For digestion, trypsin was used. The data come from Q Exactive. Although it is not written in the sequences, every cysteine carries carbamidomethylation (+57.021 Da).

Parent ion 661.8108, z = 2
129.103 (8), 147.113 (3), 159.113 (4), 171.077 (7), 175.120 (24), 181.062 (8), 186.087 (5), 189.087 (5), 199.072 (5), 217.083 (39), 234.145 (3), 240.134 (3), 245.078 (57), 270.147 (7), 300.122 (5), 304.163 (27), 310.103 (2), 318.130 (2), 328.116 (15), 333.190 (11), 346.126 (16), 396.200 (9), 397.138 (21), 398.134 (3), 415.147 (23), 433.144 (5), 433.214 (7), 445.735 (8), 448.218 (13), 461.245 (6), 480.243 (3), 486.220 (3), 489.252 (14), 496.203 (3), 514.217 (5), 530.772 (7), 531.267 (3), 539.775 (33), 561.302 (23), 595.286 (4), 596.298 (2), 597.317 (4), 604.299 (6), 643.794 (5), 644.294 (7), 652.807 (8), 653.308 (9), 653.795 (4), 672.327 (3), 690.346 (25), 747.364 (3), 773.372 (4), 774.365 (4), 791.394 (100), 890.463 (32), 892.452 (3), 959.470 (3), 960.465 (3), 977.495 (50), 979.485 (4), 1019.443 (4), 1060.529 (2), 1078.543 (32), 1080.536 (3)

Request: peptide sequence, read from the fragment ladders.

The precursor sits at m/z 661.8108 with charge 2+, so the neutral mass is 1321.607 Da.

y ions: C-terminus first, starting mass water plus a proton (19.018):
y1 175.120: +156.102 = R
y2 304.163: +129.043 = E
y4 561.302: +257.139 = possibly E + K, or R + T (order not shown)
y5 690.346: +129.044 = E
y6 791.394: +101.048 = T
y7 890.463: +99.069 = V
y8 977.495: +87.032 = S
y9 1078.543: +101.048 = T
Whole peptide (MH+) minus the last y ion: 244.07 = possibly D + E, or M(+15.99) + P (order not shown)

b series, N-terminal end first, starting from the mass of a proton (1.007):
b2 245.078: +244.071 = possibly D + E, or M(+15.99) + P (order not shown)
b3 346.126: +101.048 = T

So far the sequence reads {244.071}TSVTE{257.139}ER, with masses in place of the unread parts.

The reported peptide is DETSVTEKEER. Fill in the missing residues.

DE accounts for the 244.071 gap (calc. 244.070).
KE accounts for the 257.139 gap (calc. 257.138).
Calculated mass 1321.600 Da; observed 1321.607 Da.

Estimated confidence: very strong
Peaks accounted for:
175.120,y1
304.163,y2
561.302,y4
690.346,y5
791.394,y6
396.200,y6++
890.463,y7
445.735,y7++
977.495,y8
489.252,y8++
1078.543,y9
539.775,y9++
604.299,y10++
245.078,b2
346.126,b3
774.365,y6-NH3
960.465,y8-NH3
480.243,y8-H2O++
1060.529,y9-H2O
530.772,y9-H2O++
531.267,y9-NH3++
595.286,y10-H2O++
328.116,b3-H2O
415.147,b4-H2O
514.217,b5-H2O
217.083,a2
318.130,a3
652.807,precursor-H2O++
171.077,TS-H2O internal
189.087,TS internal
653.308,precursor-H2O++ 13C